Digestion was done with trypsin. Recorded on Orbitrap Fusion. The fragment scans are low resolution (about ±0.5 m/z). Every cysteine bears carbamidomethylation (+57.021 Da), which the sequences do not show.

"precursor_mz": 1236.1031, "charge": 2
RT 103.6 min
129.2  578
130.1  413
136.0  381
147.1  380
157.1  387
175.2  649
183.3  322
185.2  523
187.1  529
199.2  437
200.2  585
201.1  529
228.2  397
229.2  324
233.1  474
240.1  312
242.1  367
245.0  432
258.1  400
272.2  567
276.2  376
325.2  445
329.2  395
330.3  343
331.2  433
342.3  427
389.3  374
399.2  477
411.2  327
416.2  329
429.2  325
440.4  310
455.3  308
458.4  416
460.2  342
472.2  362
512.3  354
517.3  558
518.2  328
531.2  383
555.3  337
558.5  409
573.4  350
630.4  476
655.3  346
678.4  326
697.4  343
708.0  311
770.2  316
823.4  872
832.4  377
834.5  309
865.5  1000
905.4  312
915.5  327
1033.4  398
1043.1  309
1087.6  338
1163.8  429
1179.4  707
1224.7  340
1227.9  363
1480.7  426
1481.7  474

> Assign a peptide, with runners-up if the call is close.
- DYFRDHAFANATFGDLLGALEK, 99%

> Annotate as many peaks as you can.
y(1) = 147.1; y(2) = 276.2; y(3) = 389.3; y(4) = 460.2; y(5) = 517.3; y(6) = 630.4; y(9) = 915.5; y(11) = 1163.8; b(5) = 697.4; b(6) = 834.5; b(7) = 905.4; y(1)-H2O = 129.2; imm. Y = 136.0

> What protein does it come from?
Aminopeptidase N (MSMEI_4573, I7FI17), residues 414 to 435.

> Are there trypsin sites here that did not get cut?
No cut occurred after R4, so the count is 1.

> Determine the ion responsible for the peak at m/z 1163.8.
For m/z 1163.8, the assignment is y(11): the last 11 residues (TFGDLLGALEK), charge 1+.